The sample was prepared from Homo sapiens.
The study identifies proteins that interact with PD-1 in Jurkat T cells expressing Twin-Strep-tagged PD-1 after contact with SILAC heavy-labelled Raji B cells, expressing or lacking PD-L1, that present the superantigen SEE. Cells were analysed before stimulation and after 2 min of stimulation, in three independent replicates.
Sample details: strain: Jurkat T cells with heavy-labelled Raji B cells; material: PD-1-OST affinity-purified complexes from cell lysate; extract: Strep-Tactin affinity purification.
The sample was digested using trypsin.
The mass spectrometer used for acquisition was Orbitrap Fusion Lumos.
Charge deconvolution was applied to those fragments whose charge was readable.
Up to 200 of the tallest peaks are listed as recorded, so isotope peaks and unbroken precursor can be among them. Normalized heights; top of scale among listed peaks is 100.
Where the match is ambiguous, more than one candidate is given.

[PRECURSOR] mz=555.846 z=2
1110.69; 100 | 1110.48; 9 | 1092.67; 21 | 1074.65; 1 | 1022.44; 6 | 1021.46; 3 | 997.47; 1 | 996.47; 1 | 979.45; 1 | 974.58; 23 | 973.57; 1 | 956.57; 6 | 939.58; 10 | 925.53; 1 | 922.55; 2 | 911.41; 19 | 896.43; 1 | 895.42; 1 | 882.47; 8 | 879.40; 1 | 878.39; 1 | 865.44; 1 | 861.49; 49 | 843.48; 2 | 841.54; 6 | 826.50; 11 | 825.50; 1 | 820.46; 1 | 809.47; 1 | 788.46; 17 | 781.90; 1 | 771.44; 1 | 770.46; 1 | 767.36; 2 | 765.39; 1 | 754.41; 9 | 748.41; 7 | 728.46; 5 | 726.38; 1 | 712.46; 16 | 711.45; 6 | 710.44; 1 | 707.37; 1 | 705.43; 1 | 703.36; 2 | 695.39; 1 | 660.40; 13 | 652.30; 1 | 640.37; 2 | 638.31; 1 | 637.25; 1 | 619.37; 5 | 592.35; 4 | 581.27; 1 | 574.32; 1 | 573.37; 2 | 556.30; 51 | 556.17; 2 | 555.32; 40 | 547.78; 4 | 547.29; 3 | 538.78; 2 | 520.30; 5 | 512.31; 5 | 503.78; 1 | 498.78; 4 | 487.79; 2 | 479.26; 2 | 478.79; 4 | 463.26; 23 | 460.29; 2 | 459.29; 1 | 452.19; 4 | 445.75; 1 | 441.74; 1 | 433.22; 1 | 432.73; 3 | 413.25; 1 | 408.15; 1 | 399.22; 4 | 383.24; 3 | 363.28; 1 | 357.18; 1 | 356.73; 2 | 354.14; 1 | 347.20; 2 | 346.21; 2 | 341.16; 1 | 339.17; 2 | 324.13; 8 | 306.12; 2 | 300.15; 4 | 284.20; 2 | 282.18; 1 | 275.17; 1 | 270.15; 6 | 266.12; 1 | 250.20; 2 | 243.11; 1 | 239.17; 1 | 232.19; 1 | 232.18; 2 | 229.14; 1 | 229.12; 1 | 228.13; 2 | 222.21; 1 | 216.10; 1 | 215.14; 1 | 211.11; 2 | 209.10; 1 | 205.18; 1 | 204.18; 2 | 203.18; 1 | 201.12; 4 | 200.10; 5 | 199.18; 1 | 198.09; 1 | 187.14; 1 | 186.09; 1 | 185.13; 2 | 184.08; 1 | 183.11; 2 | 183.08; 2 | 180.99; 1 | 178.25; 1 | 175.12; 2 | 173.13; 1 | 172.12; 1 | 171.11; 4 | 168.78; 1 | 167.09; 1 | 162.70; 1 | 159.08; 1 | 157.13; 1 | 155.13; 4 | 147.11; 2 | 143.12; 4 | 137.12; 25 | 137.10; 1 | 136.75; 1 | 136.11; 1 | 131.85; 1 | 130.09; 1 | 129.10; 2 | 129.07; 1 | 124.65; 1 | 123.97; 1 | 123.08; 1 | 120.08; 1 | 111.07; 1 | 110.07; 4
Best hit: K(+8)ILEVHIDK(+8) (confidence 99%)
Formula: C38[13C]12H87N9[15N]4O14
Monoisotopic mass: 1109.6779 Da
Share of listed intensity explained: 38%
Cleavages seen: 8 of 8
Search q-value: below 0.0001
Organism: Homo sapiens
Precursor neutral mass: 1109.677 Da
Order not fixed by the main ion series: none
Assignments:
155.13 y1+
270.15 y2+
383.24 y3+
520.30 y4+
619.37 y5+
748.41 y6+
861.49 y7+
974.58 y8+
487.79 y8++
250.20 b2+
363.28 b3+
728.46 b6+
841.54 b7+
956.57 b8+
478.79 b8++
137.12 y1-H2O+
843.48 y7-H2O+
232.19 b2-H2O+
222.21 a2+
1110.69 p+
479.26 internal LEVH
110.07 imm H
111.07 imm H M+1